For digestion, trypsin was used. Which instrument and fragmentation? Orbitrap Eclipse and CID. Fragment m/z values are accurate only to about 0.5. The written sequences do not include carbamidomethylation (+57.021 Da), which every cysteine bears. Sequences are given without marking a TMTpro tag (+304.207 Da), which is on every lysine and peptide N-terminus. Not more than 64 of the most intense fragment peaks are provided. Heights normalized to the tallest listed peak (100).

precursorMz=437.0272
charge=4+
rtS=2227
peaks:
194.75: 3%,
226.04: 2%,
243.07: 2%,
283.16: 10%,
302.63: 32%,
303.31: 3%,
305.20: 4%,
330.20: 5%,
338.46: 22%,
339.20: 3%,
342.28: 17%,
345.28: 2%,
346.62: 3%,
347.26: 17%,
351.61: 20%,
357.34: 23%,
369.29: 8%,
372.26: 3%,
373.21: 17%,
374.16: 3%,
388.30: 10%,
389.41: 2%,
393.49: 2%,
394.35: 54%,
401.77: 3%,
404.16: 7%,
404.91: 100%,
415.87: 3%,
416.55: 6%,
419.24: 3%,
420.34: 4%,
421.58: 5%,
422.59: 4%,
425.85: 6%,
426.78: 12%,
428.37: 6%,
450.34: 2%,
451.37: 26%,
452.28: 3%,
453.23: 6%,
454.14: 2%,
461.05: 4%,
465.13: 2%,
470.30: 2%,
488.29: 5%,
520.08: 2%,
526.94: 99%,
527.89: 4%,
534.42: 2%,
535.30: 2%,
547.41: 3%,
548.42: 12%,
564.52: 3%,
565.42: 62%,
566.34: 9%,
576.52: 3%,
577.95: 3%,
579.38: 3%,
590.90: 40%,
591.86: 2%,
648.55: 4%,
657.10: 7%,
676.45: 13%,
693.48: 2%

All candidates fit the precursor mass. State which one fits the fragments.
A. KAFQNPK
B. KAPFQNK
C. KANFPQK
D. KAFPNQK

Chosen: B (KAPFQNK). Series b and y, matched ions: 5 for A, 12 for B, 8 for C and 8 for D.

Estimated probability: 98%
Explained peaks: 451.37 y1+, 565.42 y2+, 283.16 y2++, 693.48 y3+, 347.26 y3++, 369.29 b1++, 404.91 b2++, 526.94 b4++, 590.90 b5++, 548.42 y2-NH3+, 676.45 y3-NH3+, 452.28 y1+ isotope, 566.34 y2+ isotope